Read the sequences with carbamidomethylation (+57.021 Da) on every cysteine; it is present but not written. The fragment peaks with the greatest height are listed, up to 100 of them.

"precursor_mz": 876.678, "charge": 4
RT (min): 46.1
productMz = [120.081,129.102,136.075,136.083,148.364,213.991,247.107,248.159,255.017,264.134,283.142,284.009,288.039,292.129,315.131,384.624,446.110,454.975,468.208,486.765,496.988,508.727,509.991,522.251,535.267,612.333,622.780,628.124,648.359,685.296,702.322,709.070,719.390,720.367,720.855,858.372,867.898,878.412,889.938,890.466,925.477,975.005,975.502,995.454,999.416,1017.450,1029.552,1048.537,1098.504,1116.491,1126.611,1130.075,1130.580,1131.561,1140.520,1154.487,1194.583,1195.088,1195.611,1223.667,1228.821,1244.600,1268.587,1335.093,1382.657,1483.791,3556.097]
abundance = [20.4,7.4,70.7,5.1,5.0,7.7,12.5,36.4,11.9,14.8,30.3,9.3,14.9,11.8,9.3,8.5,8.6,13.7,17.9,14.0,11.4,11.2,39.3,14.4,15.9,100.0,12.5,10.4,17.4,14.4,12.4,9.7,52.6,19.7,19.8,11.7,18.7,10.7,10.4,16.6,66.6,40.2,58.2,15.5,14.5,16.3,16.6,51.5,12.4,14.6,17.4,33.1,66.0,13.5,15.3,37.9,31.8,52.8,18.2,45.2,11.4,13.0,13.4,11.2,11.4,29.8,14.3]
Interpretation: QYPANQGQEVEYFVAGTHPYPPGPGVALTADTK as its M+1 isotope, probability 90%
Modifications: none | Chemical formula: C159H232N40O50 | Explained intensity: 65% | Source protein: Pleiotropic regulator 1 (PLRG1, O43660) | Residues: 81-113 | Measured neutral mass: 3502.683 Da (M+1 peak) | Order not shown by the fragments: Q1-Y2, P3-Q6, G7-V10, A15-H18, P19-Y20, P24-V26, T29-D31, T32-K33
Annotated peaks: 120.081 Imm-F, 129.102 y1-18, 136.075 Imm-Y, 248.159 y2, 264.134 a2, 283.142 int. PAN, 292.129 b2, 315.131 int. GQE, 486.765 y10^2, 535.267 y5, 612.333 y13^2, 648.359 y6, 685.296 b6-17, 702.322 b6, 719.390 y7, 925.477 y19^2, 975.005 y20^2, 975.502 y20^2 iso1, 999.416 b9-17, 1029.552 y11, 1048.537 y21^2, 1098.504 b10-17, 1126.611 y12, 1130.075 y22^2, 1130.580 y22^2 iso1, 1140.520 b20^2, 1194.583 y23^2, 1195.088 y23^2 iso1, 1223.667 y13, 1483.791 y15

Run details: Source organism: Homo sapiens. Proteolysis was carried out with trypsin. Which fragmentation method? HCD.